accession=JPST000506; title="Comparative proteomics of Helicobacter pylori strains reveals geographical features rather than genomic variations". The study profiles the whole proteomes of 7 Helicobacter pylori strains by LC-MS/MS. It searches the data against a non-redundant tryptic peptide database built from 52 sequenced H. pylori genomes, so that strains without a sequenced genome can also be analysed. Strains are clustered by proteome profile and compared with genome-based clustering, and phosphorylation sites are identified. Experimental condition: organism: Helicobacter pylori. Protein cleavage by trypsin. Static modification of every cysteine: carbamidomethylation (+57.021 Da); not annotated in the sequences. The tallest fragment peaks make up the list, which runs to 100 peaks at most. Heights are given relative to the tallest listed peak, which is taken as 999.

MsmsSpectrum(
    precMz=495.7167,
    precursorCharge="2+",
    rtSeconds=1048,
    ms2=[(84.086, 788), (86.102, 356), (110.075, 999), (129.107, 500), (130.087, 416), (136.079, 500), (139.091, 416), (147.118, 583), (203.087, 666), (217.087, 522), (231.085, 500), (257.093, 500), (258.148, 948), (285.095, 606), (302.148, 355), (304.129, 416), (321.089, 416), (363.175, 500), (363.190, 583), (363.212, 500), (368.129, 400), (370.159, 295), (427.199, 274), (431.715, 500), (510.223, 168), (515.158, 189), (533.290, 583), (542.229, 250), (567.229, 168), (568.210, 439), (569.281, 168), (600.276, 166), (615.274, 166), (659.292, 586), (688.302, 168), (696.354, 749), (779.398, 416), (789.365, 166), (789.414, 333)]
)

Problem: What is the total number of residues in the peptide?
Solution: The peptide has 8 residues.

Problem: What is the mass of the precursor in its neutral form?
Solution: Neutral mass = 2 × (m/z − 1.00728) = 989.419 Da.

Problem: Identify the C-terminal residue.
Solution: It is lysine (K).

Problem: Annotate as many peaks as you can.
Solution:
- 363.190: y3
- 533.290: y5
- 696.354: y6
- 515.158: b4
- 130.087: y1-NH3
- 258.148: y2-H2O
- 779.398: y7-CH4SO
- 368.129: internal-M(ox)YG
- 136.079: imm(Y)

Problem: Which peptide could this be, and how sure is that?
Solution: M(ox)M(ox)YGISEK [near certain, 99%]